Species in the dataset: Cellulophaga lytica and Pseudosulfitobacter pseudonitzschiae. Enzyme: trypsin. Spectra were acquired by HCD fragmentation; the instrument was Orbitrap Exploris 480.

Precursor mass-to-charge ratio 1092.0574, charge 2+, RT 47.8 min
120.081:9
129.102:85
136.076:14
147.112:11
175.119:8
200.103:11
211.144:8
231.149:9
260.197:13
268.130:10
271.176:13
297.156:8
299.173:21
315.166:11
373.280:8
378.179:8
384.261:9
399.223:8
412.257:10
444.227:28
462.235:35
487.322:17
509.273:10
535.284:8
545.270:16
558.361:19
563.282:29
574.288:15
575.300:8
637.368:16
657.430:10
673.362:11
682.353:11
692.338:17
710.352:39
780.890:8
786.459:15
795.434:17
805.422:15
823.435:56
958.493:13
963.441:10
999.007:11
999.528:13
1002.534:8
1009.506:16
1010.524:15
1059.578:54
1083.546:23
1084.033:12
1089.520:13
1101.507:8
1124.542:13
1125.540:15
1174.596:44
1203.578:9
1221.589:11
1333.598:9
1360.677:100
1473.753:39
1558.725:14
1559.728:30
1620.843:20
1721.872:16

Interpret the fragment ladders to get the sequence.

From precursor m/z 1092.0574 and charge 2+, the neutral mass comes to 2182.100 Da.

We read the y series from the C-terminus, starting from water plus a proton (19.018):
y1 147.112: +128.094 = K
y2 260.197: +113.085 = L/I
y3 373.280: +113.083 = L/I
y4 487.322: +114.042 = N
y5 558.361: +71.039 = A
y6 657.430: +99.069 = V
y7 786.459: +129.029 = E
y9 1002.534: +216.075 = a gap that could be C + L/I, or D + T, or E + S
y11 1174.596: +172.062 = a gap that could be D + G
y12 1360.677: +186.081 = W
y13 1473.753: +113.076 = L/I
y15 1721.872: +248.119 = a gap that could be F + T
Taking the last y ion from MH+ leaves 461.24 = an unresolved gap

b ions read from the N-terminal end; the starting point is a proton (1.007):
b? 315.166: +314.159 = a gap that could be K + W
b? 462.235: +147.069 = F
b? 563.282: +101.047 = T
b? 710.352: +147.070 = F
b? 823.435: +113.083 = L/I
b? 1009.506: +186.071 = W
b? 1124.542: +115.036 = D

The complement of y 1002.534 lies 57.04 from b 1124.542: G

Together the steps give [314.159 Da]FTFLWDG[216.075 Da]EVANLLK, with each open stretch written as its mass. Leu and Ile weigh the same, so both are written L.

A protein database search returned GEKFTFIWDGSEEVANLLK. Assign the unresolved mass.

314.159: GEK, 314.159 by calculation
216.075: SE, 216.075 by calculation
The peptide's calculated mass is 2182.095 Da.

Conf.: secure
Peak annotations: 147.11 is y_1, 260.20 is y_2, 373.28 is y_3, 487.32 is y_4, 558.36 is y_5, 657.43 is y_6, 786.46 is y_7, 1002.53 is y_9, 1059.58 is y_10, 1174.60 is y_11, 1360.68 is y_12, 1473.75 is y_13, 1620.84 is y_14, 1721.87 is y_15, 999.01 is y_17^2, 315.17 is b_3, 462.24 is b_4, 563.28 is b_5, 710.35 is b_6, 823.44 is b_7, 1009.51 is b_8, 1124.54 is b_9, 129.10 is y_1-H2O, 297.16 is b_3-H2O, 444.23 is b_4-H2O, 545.27 is b_5-H2O, 692.34 is b_6-H2O, 805.42 is b_7-H2O, 535.28 is a_5, 682.35 is a_6, 795.43 is a_7, 1083.55 is precursor-NH3^2, 299.17 is internal-ANL, 412.26 is internal-ANLL, 509.27 is internal-FTFI, 120.08 is Imm-F, 1125.54 is b_9 isotope